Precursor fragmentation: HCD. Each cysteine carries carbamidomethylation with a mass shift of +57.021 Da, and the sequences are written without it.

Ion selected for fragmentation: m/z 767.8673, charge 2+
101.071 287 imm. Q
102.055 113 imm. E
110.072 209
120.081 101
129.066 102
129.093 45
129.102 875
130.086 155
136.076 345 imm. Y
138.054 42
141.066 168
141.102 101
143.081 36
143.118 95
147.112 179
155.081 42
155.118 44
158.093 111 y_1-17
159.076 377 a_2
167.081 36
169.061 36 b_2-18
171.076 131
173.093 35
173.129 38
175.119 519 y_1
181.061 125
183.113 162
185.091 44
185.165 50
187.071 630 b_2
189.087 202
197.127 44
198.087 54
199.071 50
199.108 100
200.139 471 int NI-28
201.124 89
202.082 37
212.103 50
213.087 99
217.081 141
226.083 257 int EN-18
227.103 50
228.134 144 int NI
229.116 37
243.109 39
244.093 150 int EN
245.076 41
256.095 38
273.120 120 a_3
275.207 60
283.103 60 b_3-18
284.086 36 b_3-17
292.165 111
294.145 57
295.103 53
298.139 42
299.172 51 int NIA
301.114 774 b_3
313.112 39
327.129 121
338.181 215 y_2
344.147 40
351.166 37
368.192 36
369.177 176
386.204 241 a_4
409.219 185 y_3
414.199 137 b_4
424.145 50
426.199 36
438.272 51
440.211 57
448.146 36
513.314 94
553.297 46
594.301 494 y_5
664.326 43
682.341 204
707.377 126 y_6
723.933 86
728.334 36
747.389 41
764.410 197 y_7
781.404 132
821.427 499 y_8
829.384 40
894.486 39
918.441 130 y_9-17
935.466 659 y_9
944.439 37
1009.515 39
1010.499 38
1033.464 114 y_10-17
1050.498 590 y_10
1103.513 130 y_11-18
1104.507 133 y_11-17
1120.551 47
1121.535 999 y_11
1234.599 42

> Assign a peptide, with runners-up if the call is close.
GENIADNGGLGQAYR - secure

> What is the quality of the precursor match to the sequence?
The computed m/z is 767.8659; the error is therefore +1.9 ppm.